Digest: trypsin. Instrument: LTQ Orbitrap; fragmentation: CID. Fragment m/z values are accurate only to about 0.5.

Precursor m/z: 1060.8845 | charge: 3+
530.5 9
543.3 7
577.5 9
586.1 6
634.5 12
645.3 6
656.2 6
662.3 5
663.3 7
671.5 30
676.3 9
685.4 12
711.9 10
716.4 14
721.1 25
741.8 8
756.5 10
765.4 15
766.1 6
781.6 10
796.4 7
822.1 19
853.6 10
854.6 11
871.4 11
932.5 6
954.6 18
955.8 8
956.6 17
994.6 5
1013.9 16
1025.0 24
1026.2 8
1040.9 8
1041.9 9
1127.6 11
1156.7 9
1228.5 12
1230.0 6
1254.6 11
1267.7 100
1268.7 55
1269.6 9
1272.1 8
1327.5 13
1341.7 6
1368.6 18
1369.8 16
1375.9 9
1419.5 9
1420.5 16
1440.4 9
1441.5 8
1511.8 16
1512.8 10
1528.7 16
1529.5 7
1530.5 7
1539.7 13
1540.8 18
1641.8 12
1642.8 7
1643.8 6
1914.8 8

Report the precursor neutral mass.
With 1.00728 as the proton mass, (m/z − 1.00728) × 3 = 3179.632 Da.

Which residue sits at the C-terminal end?
It is arginine (R).

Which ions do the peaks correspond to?
645.3 is y5, 716.4 is y6, 853.6 is y7, 954.6 is y8, 1267.7 is y11, 634.5 is y11^2, 1368.6 is y12, 1528.7 is y13, 1641.8 is y14, 871.4 is y15^2, 1013.9 is y18^2, 676.3 is y18^3, 1127.6 is y20^2, 1327.5 is y24^2, 1419.5 is y26^2, 1341.7 is b13, 671.5 is b13^2, 721.1 is b14^2, 711.9 is b14-H2O^2, 955.8 is y8 iso1, 1369.8 is y12 iso1, 1529.5 is y13 iso1, 1642.8 is y14 iso1

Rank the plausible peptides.
TIEAIEAAKDIDAVVIC(+57.02)TPTDTHADLIER
Est. probability: 90%

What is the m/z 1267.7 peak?
Peak at m/z 1267.7, assigned y11: the last 11 residues (PTDTHADLIER), charge 1+.